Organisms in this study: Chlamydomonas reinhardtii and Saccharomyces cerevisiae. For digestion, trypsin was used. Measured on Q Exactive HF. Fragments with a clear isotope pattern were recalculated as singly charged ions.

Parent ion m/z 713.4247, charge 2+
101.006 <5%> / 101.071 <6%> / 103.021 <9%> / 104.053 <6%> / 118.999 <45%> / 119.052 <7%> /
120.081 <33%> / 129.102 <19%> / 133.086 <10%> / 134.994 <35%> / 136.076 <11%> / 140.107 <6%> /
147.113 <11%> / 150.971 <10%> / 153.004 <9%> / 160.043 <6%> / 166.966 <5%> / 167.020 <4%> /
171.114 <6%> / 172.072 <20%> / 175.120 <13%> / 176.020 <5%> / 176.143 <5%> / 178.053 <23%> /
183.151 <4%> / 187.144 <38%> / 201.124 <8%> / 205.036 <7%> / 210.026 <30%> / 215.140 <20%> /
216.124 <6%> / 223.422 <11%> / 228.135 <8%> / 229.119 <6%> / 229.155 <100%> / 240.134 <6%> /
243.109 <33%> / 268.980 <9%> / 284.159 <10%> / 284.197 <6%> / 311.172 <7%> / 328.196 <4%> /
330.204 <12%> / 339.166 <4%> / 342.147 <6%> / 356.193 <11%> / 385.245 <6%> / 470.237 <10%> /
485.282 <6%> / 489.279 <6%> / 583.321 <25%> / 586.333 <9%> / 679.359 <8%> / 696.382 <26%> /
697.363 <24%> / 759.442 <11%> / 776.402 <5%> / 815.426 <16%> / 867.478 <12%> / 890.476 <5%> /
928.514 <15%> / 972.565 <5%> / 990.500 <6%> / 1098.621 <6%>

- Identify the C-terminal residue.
  Lysine, K.

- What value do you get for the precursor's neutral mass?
  It comes to 1424.835 Da, via (m/z − 1.00728) × 2.

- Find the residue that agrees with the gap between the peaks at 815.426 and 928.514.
  Peak-to-peak difference 113.088; matches leucine or isoleucine (L/I), residue mass 113.084.

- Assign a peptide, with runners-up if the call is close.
  TILGIIGYFLSTK (0.99)

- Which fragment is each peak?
  120.081 Imm-F, 129.102 y(1)-18, 136.076 Imm-Y, 147.113 y(1), 187.144 a(2), 215.140 b(2), 385.245 b(4), 815.426 y(7), 928.514 y(8), 1098.621 y(10)

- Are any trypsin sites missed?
  No missed cleavages.

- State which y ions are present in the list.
  y1, y7, y8 and y10.

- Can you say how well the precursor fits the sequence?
  The error is +4.9 ppm relative to the theoretical m/z of 713.4212.

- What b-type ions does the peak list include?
  b2 and b4.